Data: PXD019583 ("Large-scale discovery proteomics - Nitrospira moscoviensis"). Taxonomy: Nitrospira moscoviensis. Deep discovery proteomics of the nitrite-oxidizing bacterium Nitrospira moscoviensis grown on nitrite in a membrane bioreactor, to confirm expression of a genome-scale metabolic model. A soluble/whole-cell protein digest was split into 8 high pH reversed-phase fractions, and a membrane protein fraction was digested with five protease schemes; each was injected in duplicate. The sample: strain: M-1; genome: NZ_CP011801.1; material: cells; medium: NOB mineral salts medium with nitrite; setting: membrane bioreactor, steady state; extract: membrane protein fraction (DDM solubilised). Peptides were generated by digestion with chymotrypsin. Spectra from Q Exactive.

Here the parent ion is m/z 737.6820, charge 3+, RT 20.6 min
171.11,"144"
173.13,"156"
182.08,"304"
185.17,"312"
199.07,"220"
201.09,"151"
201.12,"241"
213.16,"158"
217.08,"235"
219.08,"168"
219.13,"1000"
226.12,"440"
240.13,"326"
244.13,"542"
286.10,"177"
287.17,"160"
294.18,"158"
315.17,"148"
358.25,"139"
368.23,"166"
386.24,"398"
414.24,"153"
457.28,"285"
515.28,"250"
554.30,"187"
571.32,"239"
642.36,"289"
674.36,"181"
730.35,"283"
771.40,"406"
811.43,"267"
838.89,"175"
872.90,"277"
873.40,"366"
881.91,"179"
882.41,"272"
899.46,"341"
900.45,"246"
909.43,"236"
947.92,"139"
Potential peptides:
1) KSAVANAEQKEMGDSESMVIS: 99%
Modified residues: none | Chemical formula: C89H151N25O36S2 | Monoisotopic mass: 2210.0195 Da | Precursor error: +2.1 ppm | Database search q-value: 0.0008 | Protein: Large ribosomal subunit protein uL22 (rplV, A0A0K2G9U8) | Species: Nitrospira moscoviensis | Precursor neutral mass: 2210.024 Da | Specificity: one end was not made by the enzyme | Order not fixed by the main ion series: K1-A3, K10-D14, S15-S17, M18-V19, I20-S21
Peak annotations:
171.11,"144" = internal AV
173.13,"156" = unknown
182.08,"304" = unknown
185.17,"312" = internal VI-CO
199.07,"220" = internal SE-H2O
201.09,"151" = internal AE
201.12,"241" = y2-H2O
213.16,"158" = internal VI
217.08,"235" = internal SE
219.08,"168" = internal SM
219.13,"1000" = y2
226.12,"440" = unknown
240.13,"326" = unknown
244.13,"542" = unknown
286.10,"177" = unknown
287.17,"160" = b3
294.18,"158" = unknown
315.17,"148" = unknown
358.25,"139" = unknown
368.23,"166" = b4-H2O
386.24,"398" = b4
414.24,"153" = unknown
457.28,"285" = b5
515.28,"250" = unknown
554.30,"187" = b6-NH3
571.32,"239" = b6
642.36,"289" = b7
674.36,"181" = unknown
730.35,"283" = b14^2
771.40,"406" = b8
811.43,"267" = unknown
838.89,"175" = unknown
872.90,"277" = b17-H2O^2
873.40,"366" = b17-NH3^2
881.91,"179" = b17^2
882.41,"272" = b17^2+i
899.46,"341" = b9
900.45,"246" = unknown
909.43,"236" = unknown
947.92,"139" = unknown